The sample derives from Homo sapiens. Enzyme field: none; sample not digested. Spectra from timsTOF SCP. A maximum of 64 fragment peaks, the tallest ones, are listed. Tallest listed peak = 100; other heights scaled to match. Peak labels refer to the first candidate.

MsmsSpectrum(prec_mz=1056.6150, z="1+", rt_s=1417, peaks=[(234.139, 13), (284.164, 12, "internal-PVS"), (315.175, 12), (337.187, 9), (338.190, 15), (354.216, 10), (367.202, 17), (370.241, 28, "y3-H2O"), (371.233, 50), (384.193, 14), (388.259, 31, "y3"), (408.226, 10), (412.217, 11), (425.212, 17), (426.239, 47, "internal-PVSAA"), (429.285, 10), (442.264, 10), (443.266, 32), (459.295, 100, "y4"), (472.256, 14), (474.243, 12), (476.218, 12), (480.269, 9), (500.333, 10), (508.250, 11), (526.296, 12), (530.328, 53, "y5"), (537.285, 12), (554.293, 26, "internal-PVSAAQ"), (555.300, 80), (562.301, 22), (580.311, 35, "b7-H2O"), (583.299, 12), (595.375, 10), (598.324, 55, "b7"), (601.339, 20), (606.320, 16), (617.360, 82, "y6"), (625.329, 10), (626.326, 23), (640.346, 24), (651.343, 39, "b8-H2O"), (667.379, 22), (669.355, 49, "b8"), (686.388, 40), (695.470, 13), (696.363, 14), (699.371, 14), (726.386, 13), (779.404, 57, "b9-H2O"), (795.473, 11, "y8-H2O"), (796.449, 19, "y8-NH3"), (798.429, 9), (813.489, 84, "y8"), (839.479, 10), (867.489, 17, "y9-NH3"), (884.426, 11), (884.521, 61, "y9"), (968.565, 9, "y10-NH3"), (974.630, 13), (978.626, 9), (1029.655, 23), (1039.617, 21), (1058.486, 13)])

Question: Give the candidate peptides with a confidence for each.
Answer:
* ATAPVSAAQLK: 0.99